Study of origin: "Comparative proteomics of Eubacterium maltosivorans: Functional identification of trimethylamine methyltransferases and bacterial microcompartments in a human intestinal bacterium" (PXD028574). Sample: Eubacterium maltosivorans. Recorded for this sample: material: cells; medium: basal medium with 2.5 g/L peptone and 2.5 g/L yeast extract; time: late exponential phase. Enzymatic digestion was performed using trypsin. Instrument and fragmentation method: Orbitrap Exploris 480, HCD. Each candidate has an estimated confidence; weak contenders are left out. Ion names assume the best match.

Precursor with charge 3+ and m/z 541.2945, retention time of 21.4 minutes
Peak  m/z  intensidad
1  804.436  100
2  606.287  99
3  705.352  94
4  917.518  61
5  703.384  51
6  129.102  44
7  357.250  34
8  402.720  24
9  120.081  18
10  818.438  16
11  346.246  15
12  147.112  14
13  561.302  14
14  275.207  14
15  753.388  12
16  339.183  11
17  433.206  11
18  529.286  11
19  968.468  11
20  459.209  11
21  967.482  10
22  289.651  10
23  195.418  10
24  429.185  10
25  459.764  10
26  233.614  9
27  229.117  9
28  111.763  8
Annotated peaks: [(120.081, "Imm-F"), (129.102, "y1-H2O"), (147.112, "y1"), (275.207, "y2"), (346.246, "y3"), (402.720, "y7 2+"), (429.185, "int(GNWA)"), (433.206, "int(ADFV)"), (606.287, "b6"), (703.384, "y6"), (705.352, "b7"), (804.436, "y7"), (818.438, "b8"), (917.518, "y8")]
What it could be:
- SGKADFVLTGNWAKK - 0.99
Modified residues: none
Calculated monoisotopic mass: 1620.8624 Da
Share of listed intensity explained: 77%
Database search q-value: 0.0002
Protein match: Phosphoserine aminotransferase (serC, A0A4P9CB50)
Location: 91-105